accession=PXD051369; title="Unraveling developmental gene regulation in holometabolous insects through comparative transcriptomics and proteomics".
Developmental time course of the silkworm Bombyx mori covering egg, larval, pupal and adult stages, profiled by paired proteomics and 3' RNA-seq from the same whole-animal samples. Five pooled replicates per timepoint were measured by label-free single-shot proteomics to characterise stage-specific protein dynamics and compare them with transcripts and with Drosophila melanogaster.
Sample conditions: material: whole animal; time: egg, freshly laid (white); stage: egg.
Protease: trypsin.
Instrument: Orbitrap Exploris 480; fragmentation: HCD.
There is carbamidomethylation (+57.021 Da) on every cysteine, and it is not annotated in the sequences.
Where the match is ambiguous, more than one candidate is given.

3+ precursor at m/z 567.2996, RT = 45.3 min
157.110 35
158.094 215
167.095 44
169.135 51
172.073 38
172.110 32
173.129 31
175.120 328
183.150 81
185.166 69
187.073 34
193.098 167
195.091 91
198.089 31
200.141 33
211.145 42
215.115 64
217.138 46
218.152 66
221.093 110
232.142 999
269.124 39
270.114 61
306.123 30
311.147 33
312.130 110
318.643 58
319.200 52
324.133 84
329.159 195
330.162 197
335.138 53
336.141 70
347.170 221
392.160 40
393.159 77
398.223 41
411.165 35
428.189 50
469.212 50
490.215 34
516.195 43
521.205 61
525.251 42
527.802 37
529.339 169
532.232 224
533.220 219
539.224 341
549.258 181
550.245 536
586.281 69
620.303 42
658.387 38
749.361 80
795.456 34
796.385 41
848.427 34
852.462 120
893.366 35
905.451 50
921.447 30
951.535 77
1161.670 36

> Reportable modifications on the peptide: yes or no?
Nope.

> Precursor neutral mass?
With 1.00728 as the proton mass, (m/z − 1.00728) × 3 = 1698.877 Da.

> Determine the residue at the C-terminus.
That is lysine (K).

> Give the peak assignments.
167.10: a2
195.09: b2
200.14: y2-H2O
218.15: y2
270.11: b5++
306.12: b3-H2O
318.64: b6++
319.20: y3
324.13: b3
393.16: b4-H2O
398.22: y7++
411.17: b4
529.34: y5
539.22: b5
586.28: b11++
658.39: y6
749.36: b7
848.43: b8
852.46: y8
905.45: b9
951.54: y9
1161.67: y11

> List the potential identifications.
HGESQPLVGHEPITAK, 99%

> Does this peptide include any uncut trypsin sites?
Missed cleavages: none.

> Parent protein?
Hemolin (A0A8R2M820), residues 6404 to 6419 (not unique: other genes encoding it, 1).

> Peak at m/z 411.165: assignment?
Ion b4 is the peak at m/z 411.165: the first 4 residues (HGES), charge 1+.

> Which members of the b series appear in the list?
b2, b3, b4, b5, b6, b7, b8, b9 and b11.